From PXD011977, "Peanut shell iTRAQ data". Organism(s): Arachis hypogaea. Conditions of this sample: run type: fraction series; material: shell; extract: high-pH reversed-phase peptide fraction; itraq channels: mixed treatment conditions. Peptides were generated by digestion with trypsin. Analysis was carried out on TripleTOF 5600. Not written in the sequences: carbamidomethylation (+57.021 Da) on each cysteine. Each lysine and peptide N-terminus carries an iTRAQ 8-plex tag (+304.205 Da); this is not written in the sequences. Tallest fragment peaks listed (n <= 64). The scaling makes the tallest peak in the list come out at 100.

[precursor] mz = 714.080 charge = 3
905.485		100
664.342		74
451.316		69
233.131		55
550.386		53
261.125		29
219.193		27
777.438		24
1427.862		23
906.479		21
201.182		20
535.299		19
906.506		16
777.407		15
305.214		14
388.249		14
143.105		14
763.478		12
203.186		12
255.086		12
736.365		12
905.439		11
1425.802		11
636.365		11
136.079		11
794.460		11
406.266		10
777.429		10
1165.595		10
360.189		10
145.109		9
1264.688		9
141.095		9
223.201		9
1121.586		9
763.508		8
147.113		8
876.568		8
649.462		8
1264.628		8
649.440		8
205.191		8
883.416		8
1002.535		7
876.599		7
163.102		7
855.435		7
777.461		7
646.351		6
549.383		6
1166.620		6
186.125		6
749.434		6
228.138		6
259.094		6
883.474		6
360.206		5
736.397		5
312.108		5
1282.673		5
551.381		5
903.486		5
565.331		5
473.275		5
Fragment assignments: y1 +K = 451.316, y2 +V = 550.386, y3 +V = 649.462, y4 +N = 763.508, y5 +L = 876.568, b1 +T = 406.266, b2 +E = 535.299, b3 +E = 664.342, b4 +L = 777.429, b5 +Q = 905.485, b6 +P = 1002.535, b7 +Y = 1165.595, b8 +V = 1264.688, y11-18^2 = 794.460, a4 = 749.434, internal EE = 259.094, internal PY = 261.125, internal PYV = 360.189, internal PYVL = 473.275, intact tag = 305.214
Proposed peptides:
1. TEELQPYVLNVVK [99%]
Mods: only the fixed ones
Chemical formula: C84[13C]14H162N22[15N]2O28
Bonds covered: 12 of 12
Measured neutral mass: 2139.218 Da